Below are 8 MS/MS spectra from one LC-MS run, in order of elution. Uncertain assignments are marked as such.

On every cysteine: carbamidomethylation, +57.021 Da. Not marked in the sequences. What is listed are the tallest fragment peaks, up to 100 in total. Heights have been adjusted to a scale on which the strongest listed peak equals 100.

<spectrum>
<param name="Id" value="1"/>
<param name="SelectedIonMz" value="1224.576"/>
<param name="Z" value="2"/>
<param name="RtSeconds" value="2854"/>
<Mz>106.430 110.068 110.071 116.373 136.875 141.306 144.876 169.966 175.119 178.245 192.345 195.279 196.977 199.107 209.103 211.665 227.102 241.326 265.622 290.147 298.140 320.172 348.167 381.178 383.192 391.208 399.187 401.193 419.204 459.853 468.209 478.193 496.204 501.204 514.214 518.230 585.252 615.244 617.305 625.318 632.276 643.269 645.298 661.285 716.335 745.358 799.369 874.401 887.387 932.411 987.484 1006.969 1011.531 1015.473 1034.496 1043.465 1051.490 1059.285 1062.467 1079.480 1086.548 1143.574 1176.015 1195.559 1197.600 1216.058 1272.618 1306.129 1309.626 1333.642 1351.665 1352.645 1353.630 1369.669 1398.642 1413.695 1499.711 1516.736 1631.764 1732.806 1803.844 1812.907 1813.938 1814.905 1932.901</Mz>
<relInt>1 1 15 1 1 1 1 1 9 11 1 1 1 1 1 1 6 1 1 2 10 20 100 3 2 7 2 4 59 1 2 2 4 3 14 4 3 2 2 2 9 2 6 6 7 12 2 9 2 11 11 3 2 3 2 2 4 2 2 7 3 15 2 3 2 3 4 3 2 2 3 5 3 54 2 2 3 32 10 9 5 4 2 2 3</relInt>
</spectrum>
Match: LN[Ammonia-loss]HAPEATDFPEGVIELNNNDR
Assignment confidence: favoured, 70%
Competing matches: anything else [outside chance, 30%]
Measured neutral mass: 2447.137 Da
Fragment annotation:
348.167: b3
419.204: b4
1369.669: y12
1516.736: y13
320.172: a3
1143.574: y10
110.071: imm(H)
514.214: PEATD internal
745.358: y6
932.411: b9
987.484: y8
298.140: APE internal
1631.764: y14
632.276: y5
874.401: y7
1732.806: y15
175.119: y1
1079.480: b10
391.208: a4
716.335: b7
661.285: PEATDF internal
227.102: PE internal
645.298: b6
1803.844: y16
1352.645: y12-NH3
1051.490: a10
1272.618: y11
518.230: y4
401.193: b4-H2O
1216.058: p-NH3++
1086.548: y9
1006.969: y18-NH3++
1499.711: y13-NH3
1015.473: y18++
1932.901: y17
501.204: y4-NH3
1351.665: y12-H2O
399.187: PEAT internal
799.369: b8-H2O
625.318: PEGVIE internal
290.147: y2
615.244: y5-NH3
617.305: a6
383.192: PEGV internal
209.103: HA internal
199.107: PE-CO internal

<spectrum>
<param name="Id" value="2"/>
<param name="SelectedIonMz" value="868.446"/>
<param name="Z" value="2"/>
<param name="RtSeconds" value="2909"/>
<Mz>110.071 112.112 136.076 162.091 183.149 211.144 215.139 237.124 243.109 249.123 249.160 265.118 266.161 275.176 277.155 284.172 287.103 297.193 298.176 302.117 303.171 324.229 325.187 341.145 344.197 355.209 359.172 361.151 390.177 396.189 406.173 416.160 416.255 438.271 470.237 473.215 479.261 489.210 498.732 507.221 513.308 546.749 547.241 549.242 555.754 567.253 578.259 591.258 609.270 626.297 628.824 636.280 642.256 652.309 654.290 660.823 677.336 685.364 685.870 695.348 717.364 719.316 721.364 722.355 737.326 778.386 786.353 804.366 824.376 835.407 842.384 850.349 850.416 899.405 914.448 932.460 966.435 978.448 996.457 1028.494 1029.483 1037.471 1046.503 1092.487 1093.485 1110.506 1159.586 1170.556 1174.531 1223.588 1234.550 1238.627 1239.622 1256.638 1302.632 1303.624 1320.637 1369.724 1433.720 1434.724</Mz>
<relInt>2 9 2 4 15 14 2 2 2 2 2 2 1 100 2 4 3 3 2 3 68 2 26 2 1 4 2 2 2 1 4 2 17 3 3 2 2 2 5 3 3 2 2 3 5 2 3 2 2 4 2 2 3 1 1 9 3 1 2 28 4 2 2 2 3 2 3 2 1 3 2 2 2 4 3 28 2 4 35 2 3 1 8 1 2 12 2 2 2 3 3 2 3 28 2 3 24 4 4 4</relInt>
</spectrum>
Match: [Delta:H(2)C(2)]-YILPINPGM[Oxidation]PQDAHK
Assignment confidence: probable, 85%
Competing matches: anything else [outside chance, 15%]
Modified residues: an acetaldehyde adduct on the N-terminus and oxidation on M9
Intensity explained: 84%
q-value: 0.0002
Measured neutral mass: 1734.877 Da
Order not shown by the fragments: Y1-I2, P10-Q11, H14-K15
Fragment annotation:
275.176: a2
303.171: b2
996.457: y9
695.348: y6
1256.638: y12-CH4SO
932.460: y9-CH4SO
325.187: PIN internal
1320.637: y12
416.255: b3
183.149: LP-CO internal
211.144: LP internal
1110.506: y10
660.823: y12++
1046.503: y10-CH4SO
555.754: y10++
498.732: y9++
1434.724: y13 iso1
1369.724: y13-CH4SO
1433.720: y13
899.405: y8
626.297: PINPGM[Oxidation] internal
717.364: y13++
355.209: y3
162.091: a1
978.448: y9-H2O
284.172: y2
642.256: PGM[Oxidation]PQD internal
835.407: y8-CH4SO
438.271: LPIN internal
677.336: y6-H2O
549.242: PQDAH internal
1223.588: y11
1303.624: y12-H2O iso1
302.117: PGM[Oxidation] internal
513.308: b4
470.237: y4
628.824: y12-CH4SO++
136.076: imm(Y)
842.384: y7
778.386: y7-CH4SO
1302.632: y12-H2O
416.160: NPGM[Oxidation] internal
1159.586: y11-CH4SO
324.229: ILP internal
547.241: y10-NH3++
685.870: y13-CH4SO++ iso1
110.071: imm(H)
479.261: PINPG internal
546.749: y10-H2O++
341.145: PQD internal
685.364: y13-CH4SO++
1092.487: y10-H2O
266.161: y2-H2O
652.309: y12-NH3++
824.376: y7-H2O

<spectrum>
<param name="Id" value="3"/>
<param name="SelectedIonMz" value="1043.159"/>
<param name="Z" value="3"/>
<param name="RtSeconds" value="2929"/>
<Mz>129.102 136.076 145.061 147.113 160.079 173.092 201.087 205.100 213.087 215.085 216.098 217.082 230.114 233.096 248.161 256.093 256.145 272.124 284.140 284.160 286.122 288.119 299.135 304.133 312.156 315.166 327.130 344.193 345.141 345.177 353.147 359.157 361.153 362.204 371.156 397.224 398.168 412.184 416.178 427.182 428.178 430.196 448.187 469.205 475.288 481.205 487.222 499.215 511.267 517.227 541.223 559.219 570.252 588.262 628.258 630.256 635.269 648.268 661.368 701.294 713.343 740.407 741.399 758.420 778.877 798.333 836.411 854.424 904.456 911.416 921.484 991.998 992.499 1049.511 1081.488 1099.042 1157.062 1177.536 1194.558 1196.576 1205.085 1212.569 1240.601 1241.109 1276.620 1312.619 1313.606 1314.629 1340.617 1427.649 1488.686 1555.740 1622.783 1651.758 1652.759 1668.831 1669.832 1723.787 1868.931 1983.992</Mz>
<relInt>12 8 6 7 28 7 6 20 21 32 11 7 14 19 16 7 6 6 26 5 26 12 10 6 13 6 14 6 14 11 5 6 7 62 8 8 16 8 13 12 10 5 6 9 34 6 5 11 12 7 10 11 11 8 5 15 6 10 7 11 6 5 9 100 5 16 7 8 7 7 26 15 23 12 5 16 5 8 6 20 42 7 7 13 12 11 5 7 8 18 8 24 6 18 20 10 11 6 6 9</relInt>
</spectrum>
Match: MTAGSEAAPDVN[Deamidated]NSLIKDDFEYPWINTK
Assignment confidence: favoured, 65%
Competing matches: MTAGSEAAPDVNN[Deamidated]SLIKDDFEYPWINTK [outside chance, 30%]
Positional isomers that this scan does not fully resolve.
Measured neutral mass: 3126.455 Da
Fragment annotation, assuming the first:
758.420: y6
362.204: y3
1205.085: y20++
475.288: y4
215.085: b2-H2O
284.140: PW internal
921.484: y7
286.122: b3-H2O
1555.740: y12
992.499: y16++ iso1
213.087: PD internal
205.100: a2
1196.576: y20-NH3++
233.096: b2
1427.649: y11
1099.042: y18++
248.161: y2
630.256: b7-H2O
991.998: y16++
345.141: AGSE internal
230.114: TAG internal
1241.109: y21++ iso1
416.178: VN[Deamidated]NS internal
312.156: PDV internal
288.119: SEA internal
511.267: PWIN internal
427.182: PDVN[Deamidated] internal
1049.511: y17++
129.102: y1-H2O
701.294: b8-H2O
1669.832: y13 iso1
216.098: NT internal
1312.619: y10
559.219: b6-H2O
345.177: y3-NH3
648.268: b7
1668.831: y13
541.223: PDVN[Deamidated]N internal
741.399: y6-NH3
136.076: imm(Y)
397.224: PWI internal
147.113: y1
661.368: y5
361.153: b4
1240.601: y21++
904.456: y7-NH3
173.092: y3-NH3++
217.082: SE internal
201.087: EA internal
272.124: EAA internal
344.193: y3-H2O
448.187: b5
1868.931: y15
256.145: PW-CO internal
145.061: GS internal
315.166: NSL internal
304.133: b3
359.157: KDD internal
430.196: N[Deamidated]NSL internal
628.258: PDVN[Deamidated]NS internal
740.407: y6-H2O

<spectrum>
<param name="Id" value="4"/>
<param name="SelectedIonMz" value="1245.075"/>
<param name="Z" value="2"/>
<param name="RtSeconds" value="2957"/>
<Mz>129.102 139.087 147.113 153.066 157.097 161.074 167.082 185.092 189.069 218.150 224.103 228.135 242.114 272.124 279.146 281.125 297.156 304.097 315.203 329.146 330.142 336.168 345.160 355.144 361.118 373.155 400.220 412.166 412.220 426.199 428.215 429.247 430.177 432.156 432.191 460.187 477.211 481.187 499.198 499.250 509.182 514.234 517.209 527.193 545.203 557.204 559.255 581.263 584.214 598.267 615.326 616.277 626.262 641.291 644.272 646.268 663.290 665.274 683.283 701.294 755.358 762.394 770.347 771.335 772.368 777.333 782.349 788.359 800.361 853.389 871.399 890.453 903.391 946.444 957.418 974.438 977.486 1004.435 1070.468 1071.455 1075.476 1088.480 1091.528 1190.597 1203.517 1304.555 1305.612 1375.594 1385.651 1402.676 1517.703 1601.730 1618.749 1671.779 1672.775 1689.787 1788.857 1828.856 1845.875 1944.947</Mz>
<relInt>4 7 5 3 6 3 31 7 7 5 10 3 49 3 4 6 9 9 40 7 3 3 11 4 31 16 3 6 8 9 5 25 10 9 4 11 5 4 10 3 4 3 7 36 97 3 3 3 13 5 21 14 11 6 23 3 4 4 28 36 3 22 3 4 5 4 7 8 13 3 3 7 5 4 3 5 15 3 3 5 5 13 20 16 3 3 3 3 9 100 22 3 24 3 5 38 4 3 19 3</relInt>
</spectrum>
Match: [Acetyl]-AAGMGDVGVATDPDVNSQFWNPAK
Assignment confidence: probable, 85%
Competing matches: anything else [outside chance, 15%]
Modified residues: acetylation on the N-terminus
Chemical formula: C108H161N29O37S
Intensity explained: 82%
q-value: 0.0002
Measured neutral mass: 2488.135 Da
Order not shown by the fragments: A1-A2, P13-D14
Fragment annotation:
1402.676: y12
545.203: b6
242.114: b3
315.203: y3
1689.787: y15
701.294: b8
527.193: b6-H2O
361.118: GMGD internal
167.082: b2-H2O
683.283: b8-H2O
429.247: y4
1618.749: y14
644.272: b7
1517.703: y13
762.394: y6
615.326: y5
1091.528: y9
1845.875: y17
373.155: b4
1190.597: y10
977.486: y8
616.277: a7
800.361: b9
626.262: b7-H2O
345.160: a4
430.177: b5
224.103: b3-H2O
1385.651: y12-NH3
426.199: PDVN internal
304.097: MGD internal
412.220: y4-NH3
890.453: y7
189.069: GM internal
517.209: a6
185.092: b2
782.349: b9-H2O
329.146: DVN internal
412.166: b5-H2O
641.291: PDVNSQ internal
157.097: a2
147.113: y1
218.150: y2
1672.775: y15-NH3
772.368: a9
477.211: NSQF internal
1788.857: y16
129.102: y1-H2O
355.144: b4-H2O
272.124: GDV internal
1671.779: y15-H2O
853.389: b10-H2O
161.074: GM-CO internal
871.399: b10
330.142: NSQ internal
228.135: GVA internal
1944.947: y18
1601.730: y14-NH3
1828.856: y17-NH3

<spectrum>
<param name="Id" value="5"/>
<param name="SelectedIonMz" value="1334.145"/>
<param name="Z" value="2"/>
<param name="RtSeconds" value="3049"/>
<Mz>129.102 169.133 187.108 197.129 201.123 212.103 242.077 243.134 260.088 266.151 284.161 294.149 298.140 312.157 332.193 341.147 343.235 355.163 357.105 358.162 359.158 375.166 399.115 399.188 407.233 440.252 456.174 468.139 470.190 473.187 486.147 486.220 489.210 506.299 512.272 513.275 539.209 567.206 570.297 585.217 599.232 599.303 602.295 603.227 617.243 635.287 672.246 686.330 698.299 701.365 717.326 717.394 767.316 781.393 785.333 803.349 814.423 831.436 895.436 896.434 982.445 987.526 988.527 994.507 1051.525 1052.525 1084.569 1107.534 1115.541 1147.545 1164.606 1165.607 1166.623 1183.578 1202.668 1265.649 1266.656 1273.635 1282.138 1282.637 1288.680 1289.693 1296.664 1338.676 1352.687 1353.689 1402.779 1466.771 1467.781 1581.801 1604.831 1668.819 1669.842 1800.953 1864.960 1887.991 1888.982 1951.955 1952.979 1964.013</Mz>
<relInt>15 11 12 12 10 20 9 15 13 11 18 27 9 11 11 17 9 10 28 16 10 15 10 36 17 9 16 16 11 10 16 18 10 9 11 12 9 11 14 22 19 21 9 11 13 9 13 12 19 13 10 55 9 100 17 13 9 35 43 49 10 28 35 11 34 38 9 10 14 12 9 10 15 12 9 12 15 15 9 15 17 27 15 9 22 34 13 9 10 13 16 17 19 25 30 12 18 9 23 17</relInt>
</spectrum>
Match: not identified
Measured neutral mass: 2666.275 Da

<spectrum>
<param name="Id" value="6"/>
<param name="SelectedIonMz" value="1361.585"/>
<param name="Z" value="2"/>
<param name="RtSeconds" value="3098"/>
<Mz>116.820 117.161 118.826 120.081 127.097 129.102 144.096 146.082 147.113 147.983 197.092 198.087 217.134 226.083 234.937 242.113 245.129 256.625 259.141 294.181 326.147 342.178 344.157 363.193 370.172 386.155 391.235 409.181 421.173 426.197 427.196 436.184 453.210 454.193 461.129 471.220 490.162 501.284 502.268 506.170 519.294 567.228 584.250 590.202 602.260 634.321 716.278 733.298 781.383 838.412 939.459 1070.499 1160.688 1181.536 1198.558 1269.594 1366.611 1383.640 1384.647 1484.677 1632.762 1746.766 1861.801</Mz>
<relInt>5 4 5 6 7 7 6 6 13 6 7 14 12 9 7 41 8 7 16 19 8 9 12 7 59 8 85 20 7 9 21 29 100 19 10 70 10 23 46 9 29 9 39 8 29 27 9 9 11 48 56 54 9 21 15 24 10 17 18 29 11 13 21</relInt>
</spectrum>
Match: [Delta:H(2)C(2)]-TNQTMMQDDFTNAQMTGFDQPFK
Assignment confidence: probable, 90%
Modified residues: an acetaldehyde adduct on the N-terminus
Intensity explained: 81%
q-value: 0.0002
Measured neutral mass: 2721.155 Da
Order not shown by the fragments: T1-N2, D9-F10
Fragment annotation:
453.210: b4-H2O
391.235: y3
471.220: b4
370.172: b3
939.459: y8
1070.499: y9
838.412: y7
502.268: y4-NH3
242.113: b2
584.250: b5-H2O
519.294: y4
602.260: b5
1484.677: y13
634.321: y5
1269.594: y11
501.284: y4-H2O
1861.801: y16
1181.536: y10-NH3
454.193: b4-NH3
294.181: y2
1384.647: y12 iso1
1383.640: y12
1198.558: y10
147.113: y1
1746.766: y15
344.157: NQT internal
217.134: PF-CO internal
781.383: y6
490.162: MQDD internal
1366.611: y12-NH3
733.298: b6
506.170: MMQD internal
342.178: a3
716.278: b6-NH3
326.147: NQT-H2O internal
245.129: PF internal
421.173: TGFD internal
129.102: y1-H2O
120.081: imm(F)

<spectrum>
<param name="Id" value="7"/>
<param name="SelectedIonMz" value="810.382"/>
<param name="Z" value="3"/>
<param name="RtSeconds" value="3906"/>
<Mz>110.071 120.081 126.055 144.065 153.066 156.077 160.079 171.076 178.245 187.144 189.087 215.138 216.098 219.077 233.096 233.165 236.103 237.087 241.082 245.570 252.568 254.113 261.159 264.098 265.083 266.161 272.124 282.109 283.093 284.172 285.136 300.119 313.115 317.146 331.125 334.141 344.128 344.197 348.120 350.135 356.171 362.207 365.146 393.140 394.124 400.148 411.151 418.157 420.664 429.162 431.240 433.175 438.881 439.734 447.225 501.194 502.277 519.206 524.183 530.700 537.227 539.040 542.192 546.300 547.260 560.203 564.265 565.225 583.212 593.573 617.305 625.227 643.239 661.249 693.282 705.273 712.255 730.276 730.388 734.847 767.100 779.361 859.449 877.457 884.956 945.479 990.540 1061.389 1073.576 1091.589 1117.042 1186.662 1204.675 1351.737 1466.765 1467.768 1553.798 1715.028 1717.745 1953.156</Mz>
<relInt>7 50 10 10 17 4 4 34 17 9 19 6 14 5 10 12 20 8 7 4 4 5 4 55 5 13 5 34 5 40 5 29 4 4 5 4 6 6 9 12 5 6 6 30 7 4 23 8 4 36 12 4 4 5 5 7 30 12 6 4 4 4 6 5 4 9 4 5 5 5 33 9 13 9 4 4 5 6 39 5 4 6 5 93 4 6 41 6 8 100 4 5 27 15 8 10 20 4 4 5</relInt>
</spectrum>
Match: [Acetyl]-EQEMTSQSDFITLFIDAFHK
Assignment confidence: probable, 85%
Competing matches: anything else [outside chance, 15%]
Modified residues: acetylation on the N-terminus
Chemical formula: C109H161N25O36S
Intensity explained: 72%
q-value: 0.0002
Measured neutral mass: 2428.124 Da
Order not shown by the fragments: E1-Q2, S6-Q7, H19-K20
Fragment annotation:
1091.589: y9
877.457: y7
120.081: imm(F)
990.540: y8
284.172: y2
730.388: y6
429.162: b3
171.076: TS-H2O internal
282.109: b2-H2O
617.305: y5
502.277: y4
300.119: b2
1204.675: y10
411.151: b3-H2O
1553.798: y13
189.087: TS internal
1351.737: y11
216.098: SQ internal
266.161: y2-H2O
643.239: b5-H2O
431.240: y3
350.135: SDF internal
233.165: FI-CO internal
233.096: MT internal
1467.768: y12 iso1
144.065: a1
187.144: IT-CO internal
560.203: b4
661.249: b5
1466.765: y12
418.157: SQSD internal
1073.576: y9-H2O
110.071: imm(H)
542.192: b4-H2O
362.207: FIT internal
344.197: FIT-H2O internal
730.276: b6-H2O
215.138: IT internal
285.136: FH internal
283.093: b2-NH3
1186.662: y10-H2O
546.300: y9++
272.124: a2
859.449: y7-H2O
331.125: QSD internal
447.225: FIDA internal
356.171: AFH internal
261.159: FI internal
884.956: y15++
334.141: DAF internal
313.115: QSD-H2O internal
317.146: TSQ internal

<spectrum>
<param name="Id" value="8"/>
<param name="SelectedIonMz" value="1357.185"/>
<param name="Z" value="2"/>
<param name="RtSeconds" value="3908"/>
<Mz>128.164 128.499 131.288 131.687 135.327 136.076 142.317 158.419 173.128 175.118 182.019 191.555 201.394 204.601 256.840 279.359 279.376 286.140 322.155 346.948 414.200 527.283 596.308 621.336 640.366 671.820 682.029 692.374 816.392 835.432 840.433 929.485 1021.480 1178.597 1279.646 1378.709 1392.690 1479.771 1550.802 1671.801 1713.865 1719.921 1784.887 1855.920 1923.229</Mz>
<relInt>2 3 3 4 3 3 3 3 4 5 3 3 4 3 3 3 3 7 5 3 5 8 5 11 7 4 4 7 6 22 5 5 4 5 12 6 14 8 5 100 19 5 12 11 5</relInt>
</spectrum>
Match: DGLQLLSMAIPYQYVADE[Methyl]APSYVR
Assignment confidence: probable, 90%
Modified residues: methylation on E18
Chemical formula: C123H189N29O38S
Intensity explained: 57%
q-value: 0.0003
Measured neutral mass: 2712.355 Da
Order not shown by the fragments: D1-L3, S7-M8, P11-D17, P20-V23
Fragment annotation:
1671.801: y14
835.432: y7
1784.887: y15
621.336: y5
1855.920: y16
527.283: b5
640.366: b6
692.374: y6
286.140: b3
840.433: b8-H2O
929.485: b9
175.118: y1
414.200: b4
136.076: imm(Y)

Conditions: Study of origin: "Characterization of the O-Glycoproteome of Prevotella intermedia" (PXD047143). Source organism: Prevotella intermedia ATCC 25611 = DSM 20706. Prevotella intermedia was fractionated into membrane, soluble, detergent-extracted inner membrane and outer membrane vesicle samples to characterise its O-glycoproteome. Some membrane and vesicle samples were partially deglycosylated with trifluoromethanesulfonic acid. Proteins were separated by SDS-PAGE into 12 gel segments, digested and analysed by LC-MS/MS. The sample: strain: ATCC 25611. The proteins underwent trypsin digestion. Instrument used: Orbitrap Fusion Lumos.